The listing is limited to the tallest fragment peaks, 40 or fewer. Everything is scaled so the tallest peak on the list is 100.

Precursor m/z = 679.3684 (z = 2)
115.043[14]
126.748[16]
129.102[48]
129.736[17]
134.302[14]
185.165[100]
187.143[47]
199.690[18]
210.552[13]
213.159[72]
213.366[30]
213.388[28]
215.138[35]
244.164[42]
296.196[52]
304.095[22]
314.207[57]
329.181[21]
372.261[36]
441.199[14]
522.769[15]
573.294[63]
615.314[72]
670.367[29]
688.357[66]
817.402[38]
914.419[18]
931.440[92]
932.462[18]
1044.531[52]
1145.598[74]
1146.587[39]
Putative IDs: {"VLTLNEGSGDKPK": "99%"}
Elemental formula: C58H100N16O21 | Error: -1.9 ppm | Share of listed intensity explained: 69% | Bond coverage: 7 of 12 | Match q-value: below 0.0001 | Precursor neutral mass: 1356.722 Da | Residues whose order the peaks leave open: V1-L2, G7-D10, P12-K13
Peak identities: 129.102 = y1-H2O, 185.165 = a2, 187.143 = internal-LT-CO, 213.159 = b2, 215.138 = internal-LT, 244.164 = y2, 296.196 = b3-H2O, 314.207 = b3, 329.181 = internal-TLN, 372.261 = y3, 522.769 = y10^2+, 573.294 = y11^2+, 670.367 = b6, 688.357 = y7, 817.402 = y8, 914.419 = y9-NH3, 931.440 = y9, 1044.531 = y10

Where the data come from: Sample organism: Maribacter sp. MAR_2009_72. Experimental condition: strain: MAR_2009_72 (DSM 29384); material: cells; medium: HaHa_100V with 0.3 g/L casamino acids; treatment: galactose; dose: 2 g/L; time: harvest at OD600 0.25. Cleaved with trypsin. Instrument: Q Exactive HF; fragmentation: HCD.